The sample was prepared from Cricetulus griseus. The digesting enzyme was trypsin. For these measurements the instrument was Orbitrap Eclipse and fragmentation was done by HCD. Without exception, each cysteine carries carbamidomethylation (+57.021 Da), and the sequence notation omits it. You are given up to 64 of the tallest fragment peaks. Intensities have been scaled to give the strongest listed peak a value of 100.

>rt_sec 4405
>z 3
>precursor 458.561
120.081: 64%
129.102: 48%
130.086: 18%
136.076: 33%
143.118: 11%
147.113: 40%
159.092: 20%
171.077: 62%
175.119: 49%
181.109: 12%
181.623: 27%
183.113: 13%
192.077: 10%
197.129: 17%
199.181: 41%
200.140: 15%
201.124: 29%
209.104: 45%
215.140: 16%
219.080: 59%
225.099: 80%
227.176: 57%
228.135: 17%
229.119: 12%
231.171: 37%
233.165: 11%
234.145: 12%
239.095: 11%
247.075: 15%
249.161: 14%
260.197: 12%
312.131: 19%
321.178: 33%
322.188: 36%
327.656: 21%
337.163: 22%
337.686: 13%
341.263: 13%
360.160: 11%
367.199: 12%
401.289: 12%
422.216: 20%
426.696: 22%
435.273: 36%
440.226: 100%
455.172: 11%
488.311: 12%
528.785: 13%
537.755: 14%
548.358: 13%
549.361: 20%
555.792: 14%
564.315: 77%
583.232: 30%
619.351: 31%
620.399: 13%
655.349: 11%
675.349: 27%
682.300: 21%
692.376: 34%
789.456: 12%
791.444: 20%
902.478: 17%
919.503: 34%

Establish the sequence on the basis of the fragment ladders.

Taking the precursor at m/z 458.561 with its charge of 3+, we get a neutral mass of 1372.661 Da.

y-ion series, C-terminus onward, starting at 19.018 (water plus a proton):
y1 175.119: +156.101 = R
y2 322.188: +147.069 = F
y3 435.273: +113.085 = L/I
y4 564.315: +129.042 = E
y5 692.376: +128.061 = Q
y6 791.444: +99.068 = V
y7 919.503: +128.059 = Q
End of the y ladder to MH+: 454.17 = a gap, not read here

b series from the N-terminal end, starting value H+ (1.007):
b2 247.075: +246.068 = a gap (could be D + M, in either order)
b4 455.172: +208.097 = a gap (could be A + H, in either order)
b5 583.232: +128.060 = Q
b6 682.300: +99.068 = V

These steps get as far as [gap 246.068][gap 208.097]QVQELFR, leaving the gaps open. L is written for L/I.

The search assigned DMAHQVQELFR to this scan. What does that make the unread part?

DM weighs 246.067, for the gap of 246.068.
AH weighs 208.096, for the gap of 208.097.
Its calculated mass is 1372.656 Da, and the precursor gives 1372.661.

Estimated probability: 0.99
Assignments:
immonium F	120.081
y1	175.119
a2	219.080
b2	247.075
y2	322.188
AHQ internal	337.163
y5-18^2	337.686
y3	435.273
b4	455.172
y8^2	528.785
y9-17^2	555.792
y4	564.315
b5	583.232
y5-17	675.349
b6	682.300
y5	692.376
y6	791.444
y7-17	902.478
y7	919.503